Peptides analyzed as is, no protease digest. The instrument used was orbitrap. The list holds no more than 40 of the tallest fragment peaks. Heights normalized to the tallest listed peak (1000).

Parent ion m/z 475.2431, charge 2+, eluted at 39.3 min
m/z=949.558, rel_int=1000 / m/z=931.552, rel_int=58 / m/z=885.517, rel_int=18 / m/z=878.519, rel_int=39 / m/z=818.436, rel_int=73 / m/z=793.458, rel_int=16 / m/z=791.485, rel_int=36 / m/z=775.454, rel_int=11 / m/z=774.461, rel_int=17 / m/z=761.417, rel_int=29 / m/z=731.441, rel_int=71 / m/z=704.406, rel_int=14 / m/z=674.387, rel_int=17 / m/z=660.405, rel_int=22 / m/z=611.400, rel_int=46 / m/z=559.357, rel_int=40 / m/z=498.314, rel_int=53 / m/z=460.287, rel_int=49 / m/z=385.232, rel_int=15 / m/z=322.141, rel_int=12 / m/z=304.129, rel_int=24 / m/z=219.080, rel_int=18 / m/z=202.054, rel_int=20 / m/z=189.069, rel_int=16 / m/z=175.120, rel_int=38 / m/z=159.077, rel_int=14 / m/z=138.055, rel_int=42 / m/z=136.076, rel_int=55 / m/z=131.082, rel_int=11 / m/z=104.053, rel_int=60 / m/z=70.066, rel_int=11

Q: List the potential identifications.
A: MGSDVSVVR
P(correct): 0.99

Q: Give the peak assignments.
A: y8 818.436; immonium M 104.053; y4 460.287; y5 559.357; y1 175.120; y7 761.417; y6 674.387; b2 189.069
Probably co-isolated: ASYLIRAR/2 at m/z 475.28, with b2 159.077; b3 322.141; b6 704.406; y6 791.485; y7 878.519